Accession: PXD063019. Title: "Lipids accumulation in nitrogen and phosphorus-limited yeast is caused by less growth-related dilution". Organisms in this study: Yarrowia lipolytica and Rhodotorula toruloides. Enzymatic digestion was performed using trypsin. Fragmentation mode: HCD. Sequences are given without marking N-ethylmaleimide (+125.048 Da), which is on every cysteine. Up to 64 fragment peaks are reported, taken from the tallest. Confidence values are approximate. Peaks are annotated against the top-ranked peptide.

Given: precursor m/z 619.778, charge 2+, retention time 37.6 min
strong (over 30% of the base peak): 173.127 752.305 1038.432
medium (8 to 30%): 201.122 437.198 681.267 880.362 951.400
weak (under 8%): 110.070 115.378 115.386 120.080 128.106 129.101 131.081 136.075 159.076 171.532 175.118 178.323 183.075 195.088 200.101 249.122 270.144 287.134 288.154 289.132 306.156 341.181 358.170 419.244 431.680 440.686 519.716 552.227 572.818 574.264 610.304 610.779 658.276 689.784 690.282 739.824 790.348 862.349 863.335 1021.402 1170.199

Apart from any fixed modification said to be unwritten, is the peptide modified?
Modifications to report: none.

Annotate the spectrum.
175.118 (y1 +R), 306.156 (y2 +M), 437.198 (y3 +M), 552.227 (y4 +D), 681.267 (y5 +E), 752.305 (y6 +A), 880.362 (y7 +Q), 440.686 (y7 2+), 951.400 (y8 +A), 1038.432 (y9 +S), 519.716 (y9 2+), 201.122 (b2 +TV), 288.154 (b3 +S), 289.132 (y2-NH3), 862.349 (y7-H2O), 863.335 (y7-NH3), 431.680 (y7-H2O 2+), 1021.402 (y9-NH3), 270.144 (b3-H2O), 341.181 (b4-H2O), 173.127 (a2), 131.081 (internal SA-CO), 159.076 (internal SA), 200.101 (internal AQ), 287.134 (internal SAQ), 358.170 (internal SAQA)

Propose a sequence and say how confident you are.
TVSAQAEDMMR (confidence 99%)